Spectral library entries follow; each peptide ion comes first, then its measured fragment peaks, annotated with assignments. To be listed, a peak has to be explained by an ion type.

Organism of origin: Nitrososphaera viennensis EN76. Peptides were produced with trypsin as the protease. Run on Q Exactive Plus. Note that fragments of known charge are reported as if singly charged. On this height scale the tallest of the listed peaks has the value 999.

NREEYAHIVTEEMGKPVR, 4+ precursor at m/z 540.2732
Mz 175.119; intensity 111; ann y1
Mz 183.111; intensity 29; ann VT-H2O internal
Mz 186.124; intensity 209; ann y3^2
Mz 201.123; intensity 17; ann VT internal
Mz 251.150; intensity 17; ann HI internal
Mz 354.216; intensity 22; ann y3-NH3
Mz 360.137; intensity 29; ann TEE internal
Mz 371.240; intensity 999; ann y3
Mz 499.333; intensity 46; ann y4
Mz 529.238; intensity 104; ann b4
Mz 556.356; intensity 427; ann y5
Mz 662.812; intensity 27; ann b11-H2O^2
Mz 687.398; intensity 49; ann y6
Mz 692.297; intensity 107; ann b5
Mz 735.339; intensity 91; ann a6
Mz 763.336; intensity 586; ann b6
Mz 816.446; intensity 28; ann y7
Mz 872.399; intensity 120; ann a7
Mz 900.394; intensity 596; ann b7
Mz 945.476; intensity 36; ann y8
Mz 1013.479; intensity 121; ann b8
Mz 1013.503; intensity 33; ann y17-H2O^2
Mz 1046.528; intensity 261; ann y9
Mz 1112.546; intensity 81; ann b9
Mz 1145.599; intensity 94; ann y10
Mz 1195.589; intensity 63; ann b10-H2O
Mz 1258.675; intensity 81; ann y11
Mz 1342.643; intensity 107; ann b11
Mz 1395.737; intensity 54; ann y12
Mz 1471.681; intensity 224; ann b12
Mz 2158.074; intensity 80; ann prec
Est. probability: 98%